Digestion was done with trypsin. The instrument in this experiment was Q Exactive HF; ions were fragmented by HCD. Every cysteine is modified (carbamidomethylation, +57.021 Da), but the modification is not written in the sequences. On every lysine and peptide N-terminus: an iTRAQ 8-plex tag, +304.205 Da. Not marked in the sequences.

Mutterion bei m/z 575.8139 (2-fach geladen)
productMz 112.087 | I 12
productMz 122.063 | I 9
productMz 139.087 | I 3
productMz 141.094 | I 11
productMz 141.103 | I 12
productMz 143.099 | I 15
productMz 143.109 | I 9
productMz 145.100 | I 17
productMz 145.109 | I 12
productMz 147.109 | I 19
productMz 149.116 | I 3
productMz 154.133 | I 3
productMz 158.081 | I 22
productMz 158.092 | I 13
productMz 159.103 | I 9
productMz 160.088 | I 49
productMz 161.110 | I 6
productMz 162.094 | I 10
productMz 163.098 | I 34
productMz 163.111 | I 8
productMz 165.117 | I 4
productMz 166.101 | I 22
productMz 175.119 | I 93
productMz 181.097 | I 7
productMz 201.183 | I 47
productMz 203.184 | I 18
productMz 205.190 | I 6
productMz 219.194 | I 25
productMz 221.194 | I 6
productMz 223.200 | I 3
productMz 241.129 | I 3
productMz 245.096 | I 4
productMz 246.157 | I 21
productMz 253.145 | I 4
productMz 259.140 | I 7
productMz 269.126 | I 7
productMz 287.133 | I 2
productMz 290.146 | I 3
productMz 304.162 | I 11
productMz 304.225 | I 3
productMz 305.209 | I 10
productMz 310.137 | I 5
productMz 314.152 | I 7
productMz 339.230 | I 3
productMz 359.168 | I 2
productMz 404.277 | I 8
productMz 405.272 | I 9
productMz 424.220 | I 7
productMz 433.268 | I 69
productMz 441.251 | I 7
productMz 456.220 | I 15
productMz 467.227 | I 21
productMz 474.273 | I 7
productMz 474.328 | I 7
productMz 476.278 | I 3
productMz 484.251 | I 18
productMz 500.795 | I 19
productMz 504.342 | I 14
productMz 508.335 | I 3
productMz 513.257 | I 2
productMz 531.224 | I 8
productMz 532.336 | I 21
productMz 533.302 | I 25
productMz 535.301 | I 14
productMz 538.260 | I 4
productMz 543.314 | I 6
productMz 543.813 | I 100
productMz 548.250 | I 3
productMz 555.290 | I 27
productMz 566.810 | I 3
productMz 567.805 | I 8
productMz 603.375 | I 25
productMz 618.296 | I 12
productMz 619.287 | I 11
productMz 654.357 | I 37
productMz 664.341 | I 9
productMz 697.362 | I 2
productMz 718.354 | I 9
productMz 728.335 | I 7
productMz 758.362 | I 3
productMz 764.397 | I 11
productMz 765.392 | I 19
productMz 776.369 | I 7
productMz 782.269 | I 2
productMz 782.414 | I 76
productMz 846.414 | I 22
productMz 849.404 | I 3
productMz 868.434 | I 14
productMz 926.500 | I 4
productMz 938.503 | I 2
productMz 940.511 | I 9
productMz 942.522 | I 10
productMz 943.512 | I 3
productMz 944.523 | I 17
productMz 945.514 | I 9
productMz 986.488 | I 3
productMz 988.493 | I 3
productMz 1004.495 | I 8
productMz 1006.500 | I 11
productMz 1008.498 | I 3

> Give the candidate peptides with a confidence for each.
#1 QVAPM(+15.99)ER	very likely

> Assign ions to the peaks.
543.813 precursor-CH4SO²⁺; 175.119 y1; 433.268 b1; 654.357 y6-CH4SO; 555.290 y5-CH4SO; 603.375 b3; 532.336 b2; 484.251 y4-CH4SO; 504.342 a2; 158.092 y1-NH3; 112.087 imm(R-NH3); 304.162 y2; 619.287 y5; 405.272 a1; 718.354 y6; 531.224 y4-NH3; 566.810 precursor-H2O²⁺; 548.250 y4; 287.133 y2-NH3